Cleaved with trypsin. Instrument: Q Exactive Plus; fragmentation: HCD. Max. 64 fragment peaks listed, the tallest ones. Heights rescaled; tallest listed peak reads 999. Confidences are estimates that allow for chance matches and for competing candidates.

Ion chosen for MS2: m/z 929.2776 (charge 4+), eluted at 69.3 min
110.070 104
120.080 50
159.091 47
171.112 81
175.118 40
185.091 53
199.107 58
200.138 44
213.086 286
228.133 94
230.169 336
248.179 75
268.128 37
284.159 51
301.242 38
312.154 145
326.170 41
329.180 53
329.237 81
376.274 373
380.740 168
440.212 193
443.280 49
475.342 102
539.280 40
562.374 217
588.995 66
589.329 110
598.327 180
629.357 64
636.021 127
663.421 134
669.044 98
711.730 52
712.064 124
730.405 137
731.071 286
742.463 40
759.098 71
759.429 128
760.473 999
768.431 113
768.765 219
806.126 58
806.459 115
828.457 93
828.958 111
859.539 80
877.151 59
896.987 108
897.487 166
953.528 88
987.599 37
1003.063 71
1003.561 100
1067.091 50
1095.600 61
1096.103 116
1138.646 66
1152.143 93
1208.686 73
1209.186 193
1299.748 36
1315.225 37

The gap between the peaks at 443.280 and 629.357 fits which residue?
The two peaks differ by 186.077; this matches tryptophan (W), residue mass 186.079.

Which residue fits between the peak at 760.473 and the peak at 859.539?
Difference 99.066, in line with valine (V) (residue mass 99.068).

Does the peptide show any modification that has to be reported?
Affirmative: a TMT 6/10/11-plex tag on the N-terminus, a TMT 6/10/11-plex tag on K9 and a TMT 6/10/11-plex tag on K27.

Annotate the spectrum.
760.473 = y5+, 376.274 = y1+, 230.169 = cleaved tag, 213.086 = int(PD), 768.765 = b16+++ isotope, 562.374 = y3+, 440.212 = int(PEVN), 1209.186 = b17++ isotope, 598.327 = b11+++, 380.740 = y5++, 897.487 = b11++ isotope, 312.154 = int(PDV), 730.405 = b4+, 663.421 = y4+, 636.021 = b12+++, 712.064 = b14+++ isotope, 1096.103 = b15++ isotope, 806.459 = b17+++ isotope, 768.431 = b16+++, 828.958 = b10++ isotope, 896.987 = b11++, 110.070 = immonium H, 475.342 = y2+, 1003.561 = b13++ isotope, 669.044 = b13+++, 228.133 = int(VQ), 1152.143 = b16++, 828.457 = b10++, 953.528 = b12++, 329.237 = b1+, 171.112 = int(GL), 859.539 = y6+, 1208.686 = b17++, 1003.063 = b13++, 629.357 = b3+, 1095.600 = b15++, 199.107 = int(TP), 806.126 = b17+++, 185.091 = int(PD-CO), 711.730 = b14+++, 1067.091 = b14++, 443.280 = b2+, 159.091 = immonium W, 200.138 = int(VQ-CO), 326.170 = int(PEV), 742.463 = y5-H2O+, 539.280 = int(PDVQV), 301.242 = a1+, 987.599 = y7+

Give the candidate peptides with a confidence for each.
- [TMT6plex]-VNWTPEVNK[TMT6plex]EHLVQGLLPDVQVPTSVK[TMT6plex], probability 99%

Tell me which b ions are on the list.
b1, b2, b3, b4, b10, b11, b12, b13, b14, b15, b16 and b17.

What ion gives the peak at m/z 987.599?
The ion y7+ accounts for m/z 987.599: the last 7 residues (QVPTSVK), charge 1+.